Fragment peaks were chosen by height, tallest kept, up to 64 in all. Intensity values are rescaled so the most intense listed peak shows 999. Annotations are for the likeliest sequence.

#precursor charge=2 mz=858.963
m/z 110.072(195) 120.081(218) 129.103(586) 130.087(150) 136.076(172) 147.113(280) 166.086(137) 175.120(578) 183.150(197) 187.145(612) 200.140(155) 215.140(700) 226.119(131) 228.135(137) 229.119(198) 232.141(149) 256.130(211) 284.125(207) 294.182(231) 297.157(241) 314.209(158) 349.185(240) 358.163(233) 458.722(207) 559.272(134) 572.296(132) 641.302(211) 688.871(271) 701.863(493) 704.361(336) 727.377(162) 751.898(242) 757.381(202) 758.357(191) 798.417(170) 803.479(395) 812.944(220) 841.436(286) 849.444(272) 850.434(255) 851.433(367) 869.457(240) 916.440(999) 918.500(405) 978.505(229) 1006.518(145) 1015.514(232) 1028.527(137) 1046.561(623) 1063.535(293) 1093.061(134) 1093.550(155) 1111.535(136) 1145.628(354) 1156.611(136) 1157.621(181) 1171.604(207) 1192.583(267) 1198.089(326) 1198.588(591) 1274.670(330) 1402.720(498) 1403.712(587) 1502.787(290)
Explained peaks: 175.120: y(1); 187.145: a(2); 215.140: b(2); 314.209: b(3); 349.185: y(3); 358.163: int VEE; 572.296: b(5); 751.898: y(13) 2+; 803.479: y(7); 918.500: y(8); 1046.561: y(9); 1145.628: y(10); 1274.670: y(11); 1403.712: y(12); 1502.787: y(13)
Likeliest peptide: TIVEEVQDGK[Carbamidomethyl]VISSR
ID confidence: more likely than not
Alternative assignments: -

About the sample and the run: In terms of species, the sample is from Homo sapiens. Conditions of this sample: material: integrin adhesion complexes from keratinocytes; time: 72 h culture; extract: DTBP-crosslinked integrin adhesion complex isolation, in-gel trypsin digestion. The peptides come from proteins digested with trypsin. MS/MS acquired on Q Exactive HF.